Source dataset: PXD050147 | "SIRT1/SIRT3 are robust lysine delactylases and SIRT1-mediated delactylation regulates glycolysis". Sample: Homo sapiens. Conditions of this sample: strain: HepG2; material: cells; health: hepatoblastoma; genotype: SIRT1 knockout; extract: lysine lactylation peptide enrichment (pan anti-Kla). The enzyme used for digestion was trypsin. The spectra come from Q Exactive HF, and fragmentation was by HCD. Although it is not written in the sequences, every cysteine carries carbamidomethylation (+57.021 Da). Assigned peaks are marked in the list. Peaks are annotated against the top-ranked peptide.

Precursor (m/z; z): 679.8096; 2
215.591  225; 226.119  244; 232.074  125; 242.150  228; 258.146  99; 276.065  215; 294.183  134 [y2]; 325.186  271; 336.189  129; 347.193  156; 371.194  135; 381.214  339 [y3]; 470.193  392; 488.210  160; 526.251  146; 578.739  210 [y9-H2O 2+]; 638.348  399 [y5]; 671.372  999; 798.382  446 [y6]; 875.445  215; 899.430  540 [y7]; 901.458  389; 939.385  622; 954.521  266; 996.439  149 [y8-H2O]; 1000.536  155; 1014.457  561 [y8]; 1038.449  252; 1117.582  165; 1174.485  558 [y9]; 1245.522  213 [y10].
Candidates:
  LACDTCGK[Lactyl]SFK - fairly confident, 90%
Molecular formula: C56H91N15O20S2; Calculated monoisotopic mass: 1357.6006 Da; Error: +3.0 ppm; Matched intensity: 39%; Backbone bonds with an ion: 8 of 10; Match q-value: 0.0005; Species: Homo sapiens; Observed mass: 1357.605 Da; Residues whose order the peaks leave open: G7-K8, F10-K11